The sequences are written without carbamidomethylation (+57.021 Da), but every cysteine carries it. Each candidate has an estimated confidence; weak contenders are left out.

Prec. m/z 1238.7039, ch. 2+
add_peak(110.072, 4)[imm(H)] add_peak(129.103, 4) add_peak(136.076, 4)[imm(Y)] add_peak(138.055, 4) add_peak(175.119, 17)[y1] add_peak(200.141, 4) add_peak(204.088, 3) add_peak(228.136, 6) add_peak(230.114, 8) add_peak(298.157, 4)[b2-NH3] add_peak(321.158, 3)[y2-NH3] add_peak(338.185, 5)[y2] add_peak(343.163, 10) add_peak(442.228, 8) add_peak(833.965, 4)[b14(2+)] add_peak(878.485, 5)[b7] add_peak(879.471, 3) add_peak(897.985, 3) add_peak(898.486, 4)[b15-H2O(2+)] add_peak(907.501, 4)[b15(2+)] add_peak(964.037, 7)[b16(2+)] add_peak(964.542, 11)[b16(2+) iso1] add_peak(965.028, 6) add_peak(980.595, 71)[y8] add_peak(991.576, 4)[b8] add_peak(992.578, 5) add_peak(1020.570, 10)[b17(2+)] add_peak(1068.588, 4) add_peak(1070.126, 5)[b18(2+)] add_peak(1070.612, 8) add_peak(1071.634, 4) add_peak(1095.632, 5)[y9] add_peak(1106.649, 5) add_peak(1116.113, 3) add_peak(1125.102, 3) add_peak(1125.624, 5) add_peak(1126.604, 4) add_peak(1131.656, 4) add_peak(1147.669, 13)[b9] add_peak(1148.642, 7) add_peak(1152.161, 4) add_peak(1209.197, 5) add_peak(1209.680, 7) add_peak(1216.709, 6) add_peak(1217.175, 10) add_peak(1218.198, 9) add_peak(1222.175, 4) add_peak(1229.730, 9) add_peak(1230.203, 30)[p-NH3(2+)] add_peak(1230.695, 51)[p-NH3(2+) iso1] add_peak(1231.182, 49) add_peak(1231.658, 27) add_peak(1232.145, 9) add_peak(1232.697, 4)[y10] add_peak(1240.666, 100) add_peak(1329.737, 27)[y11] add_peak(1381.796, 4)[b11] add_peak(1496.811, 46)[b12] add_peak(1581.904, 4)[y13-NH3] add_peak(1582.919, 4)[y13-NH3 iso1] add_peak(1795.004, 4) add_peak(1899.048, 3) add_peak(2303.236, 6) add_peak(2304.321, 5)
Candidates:
  WKTSYLVLRPHDVAFLLVYR	0.99
Chemical formula: C120H182N30O27
Calculated mass: 2475.3791 Da
Error: +5.7 ppm
Matched intensity: 49%
Species: Homo sapiens

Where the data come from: Derived from Homo sapiens. Peptides were produced with trypsin as the protease. Fragmentation used: HCD.